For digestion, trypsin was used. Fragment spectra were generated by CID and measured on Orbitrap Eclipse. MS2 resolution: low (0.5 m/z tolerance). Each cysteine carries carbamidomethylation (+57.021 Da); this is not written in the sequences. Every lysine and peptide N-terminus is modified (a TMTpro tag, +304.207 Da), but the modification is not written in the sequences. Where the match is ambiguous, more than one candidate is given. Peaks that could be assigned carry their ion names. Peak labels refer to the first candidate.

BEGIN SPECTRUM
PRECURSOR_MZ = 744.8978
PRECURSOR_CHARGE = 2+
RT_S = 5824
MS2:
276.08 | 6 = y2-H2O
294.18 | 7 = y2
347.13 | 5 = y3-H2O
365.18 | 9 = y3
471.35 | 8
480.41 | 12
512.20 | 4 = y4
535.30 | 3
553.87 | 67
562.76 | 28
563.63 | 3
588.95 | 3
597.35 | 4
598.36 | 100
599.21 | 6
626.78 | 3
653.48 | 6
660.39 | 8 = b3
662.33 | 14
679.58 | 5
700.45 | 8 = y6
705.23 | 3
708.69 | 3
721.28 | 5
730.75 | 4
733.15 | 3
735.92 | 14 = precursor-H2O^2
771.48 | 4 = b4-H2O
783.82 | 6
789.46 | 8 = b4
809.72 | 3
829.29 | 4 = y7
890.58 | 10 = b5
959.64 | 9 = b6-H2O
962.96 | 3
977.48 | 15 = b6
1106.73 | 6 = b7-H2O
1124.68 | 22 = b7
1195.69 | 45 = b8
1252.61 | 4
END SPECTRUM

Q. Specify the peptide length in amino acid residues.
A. 10 residues.

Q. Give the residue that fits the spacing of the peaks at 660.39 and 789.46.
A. The gap equals 129.07 and corresponds to glutamate (E), which has a residue mass of 129.04.

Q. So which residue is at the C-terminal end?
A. F = phenylalanine.

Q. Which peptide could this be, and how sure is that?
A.
1) ELLETSFAQF - very high